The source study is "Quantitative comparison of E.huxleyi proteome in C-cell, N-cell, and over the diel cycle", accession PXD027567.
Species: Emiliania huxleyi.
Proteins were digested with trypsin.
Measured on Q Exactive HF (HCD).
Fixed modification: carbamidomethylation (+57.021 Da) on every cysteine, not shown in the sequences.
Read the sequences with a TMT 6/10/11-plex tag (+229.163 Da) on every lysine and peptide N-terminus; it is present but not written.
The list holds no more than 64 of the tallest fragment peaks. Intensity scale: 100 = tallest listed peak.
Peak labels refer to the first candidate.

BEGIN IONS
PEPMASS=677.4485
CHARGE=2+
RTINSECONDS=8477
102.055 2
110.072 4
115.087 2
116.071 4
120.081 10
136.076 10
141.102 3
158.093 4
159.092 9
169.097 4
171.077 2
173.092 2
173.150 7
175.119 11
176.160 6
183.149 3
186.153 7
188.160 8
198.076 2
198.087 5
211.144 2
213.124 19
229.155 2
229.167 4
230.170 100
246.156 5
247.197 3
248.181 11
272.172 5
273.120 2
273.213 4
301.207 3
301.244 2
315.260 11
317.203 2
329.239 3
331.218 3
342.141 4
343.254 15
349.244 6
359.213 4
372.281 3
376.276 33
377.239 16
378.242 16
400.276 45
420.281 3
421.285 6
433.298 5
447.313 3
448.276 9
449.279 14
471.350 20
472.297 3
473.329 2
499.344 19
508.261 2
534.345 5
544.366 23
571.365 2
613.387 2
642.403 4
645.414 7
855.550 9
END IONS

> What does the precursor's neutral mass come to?
Neutral mass: 1352.882 Da; formula: (m/z − 1.00728) × 2.

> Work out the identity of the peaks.
cleaved tag 230.170, b(2) 400.276, y(1) 376.276, y(3) 544.366, a(3) 471.350, b(3) 499.344, b(1) 343.254, a(1) 315.260, y(6) 855.550, y(4) 645.414, y(2) 447.313, a(2) 372.281

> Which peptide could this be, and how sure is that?
1. LGVPLTPAK (0.99)

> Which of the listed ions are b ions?
b1, b2 and b3.

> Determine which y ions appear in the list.
y1, y2, y3, y4 and y6.

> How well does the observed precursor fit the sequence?
Taking 677.4471 as the calculated m/z, the error equals +2.0 ppm.

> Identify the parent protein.
ribose-phosphate diphosphokinase (EMIHUDRAFT_462667, R1F308), residues 605 to 613 (not unique: other genes encoding it, 1).